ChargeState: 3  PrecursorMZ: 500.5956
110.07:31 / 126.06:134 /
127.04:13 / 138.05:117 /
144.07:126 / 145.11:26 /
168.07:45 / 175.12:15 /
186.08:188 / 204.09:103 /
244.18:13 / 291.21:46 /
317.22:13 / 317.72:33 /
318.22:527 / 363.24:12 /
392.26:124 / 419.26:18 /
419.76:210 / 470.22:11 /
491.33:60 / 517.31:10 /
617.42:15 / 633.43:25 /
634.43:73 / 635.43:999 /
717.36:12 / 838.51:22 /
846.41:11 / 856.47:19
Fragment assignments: {"y1": 175.12, "y6": 717.36, "y7": 846.41, "b4": 517.31, "immonium H": 110.07, "intact tag": 145.11}
Best hit: (+144.10)-ASLTHEQQQSAR (0.90)
Modifications: an iTRAQ 4-plex tag on the N-terminus
Formula: C58[13C]3H102N21[15N]O22
Matched intensity: 3%
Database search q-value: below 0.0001
Source protein: MICOS complex subunit Mic25 (Chchd6, Q91VN4)
Position in protein: 163-174
Organism: Mus musculus
Precursor neutral mass: 1498.765 Da
Stretches of unproven order: A1-T4, Q7-A11

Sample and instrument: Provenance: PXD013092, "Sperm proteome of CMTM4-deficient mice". Taxon: Mus musculus. Proteolytic enzyme: trypsin. MS/MS acquired on Q Exactive.